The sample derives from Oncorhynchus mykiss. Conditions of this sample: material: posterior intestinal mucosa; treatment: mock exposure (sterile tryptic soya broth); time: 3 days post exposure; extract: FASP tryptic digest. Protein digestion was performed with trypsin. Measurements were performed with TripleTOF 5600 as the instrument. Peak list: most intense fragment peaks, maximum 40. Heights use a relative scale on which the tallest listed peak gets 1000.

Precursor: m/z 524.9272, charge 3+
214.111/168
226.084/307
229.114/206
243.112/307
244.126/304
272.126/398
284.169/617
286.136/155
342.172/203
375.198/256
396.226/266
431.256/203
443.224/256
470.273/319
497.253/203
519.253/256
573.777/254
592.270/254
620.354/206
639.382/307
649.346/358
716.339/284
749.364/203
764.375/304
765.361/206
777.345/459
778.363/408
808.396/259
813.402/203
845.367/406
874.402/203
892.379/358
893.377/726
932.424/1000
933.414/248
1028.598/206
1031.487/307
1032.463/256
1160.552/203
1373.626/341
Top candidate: VTVNQVSEMDSVHK, probability 0.90
Monoisotopic mass: 1571.7614 Da
Precursor mass error: -1.0 ppm
Matched intensity: 30%
Cleavages seen: 6 of 13
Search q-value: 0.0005
Source protein: SH3 domain-containing protein (GSONMT00061827001, A0A060XCC4)
Location: 5060-5073
Organism: Oncorhynchus mykiss
Precursor neutral mass: 1571.760 Da
Explained peaks:
284.169	y2
470.273	y4
716.339	y6
845.367	y7
932.424	y8
1031.487	y9
396.226	b4-H2O
519.253	precursor-NH3+++
443.224	int TVNQ